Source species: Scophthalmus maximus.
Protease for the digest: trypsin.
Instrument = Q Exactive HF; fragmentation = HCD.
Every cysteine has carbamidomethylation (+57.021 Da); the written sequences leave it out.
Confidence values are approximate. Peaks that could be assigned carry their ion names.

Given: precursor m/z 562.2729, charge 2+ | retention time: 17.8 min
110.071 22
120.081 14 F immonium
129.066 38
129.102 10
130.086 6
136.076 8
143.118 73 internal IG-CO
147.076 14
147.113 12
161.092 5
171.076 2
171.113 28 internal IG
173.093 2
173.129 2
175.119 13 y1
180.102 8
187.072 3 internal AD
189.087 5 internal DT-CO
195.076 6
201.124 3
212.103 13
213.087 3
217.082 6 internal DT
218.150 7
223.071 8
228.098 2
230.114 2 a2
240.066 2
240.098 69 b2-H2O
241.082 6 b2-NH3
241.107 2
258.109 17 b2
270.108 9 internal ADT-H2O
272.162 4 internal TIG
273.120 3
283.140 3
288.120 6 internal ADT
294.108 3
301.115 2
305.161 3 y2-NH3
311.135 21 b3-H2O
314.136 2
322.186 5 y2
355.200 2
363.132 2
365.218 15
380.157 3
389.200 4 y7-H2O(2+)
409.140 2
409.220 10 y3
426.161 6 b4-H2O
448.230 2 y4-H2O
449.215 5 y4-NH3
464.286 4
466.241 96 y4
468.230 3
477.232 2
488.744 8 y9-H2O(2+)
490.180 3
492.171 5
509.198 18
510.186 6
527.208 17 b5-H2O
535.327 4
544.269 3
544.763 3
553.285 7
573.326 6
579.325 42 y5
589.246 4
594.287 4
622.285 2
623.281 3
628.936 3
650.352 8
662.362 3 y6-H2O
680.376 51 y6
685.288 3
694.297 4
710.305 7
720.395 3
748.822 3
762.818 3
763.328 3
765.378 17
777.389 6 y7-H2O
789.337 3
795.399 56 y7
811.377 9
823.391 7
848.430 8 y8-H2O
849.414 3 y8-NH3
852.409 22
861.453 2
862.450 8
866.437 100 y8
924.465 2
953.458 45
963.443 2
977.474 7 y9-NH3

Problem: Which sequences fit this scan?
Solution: EQADTIGSFR
Estimated probability: 99%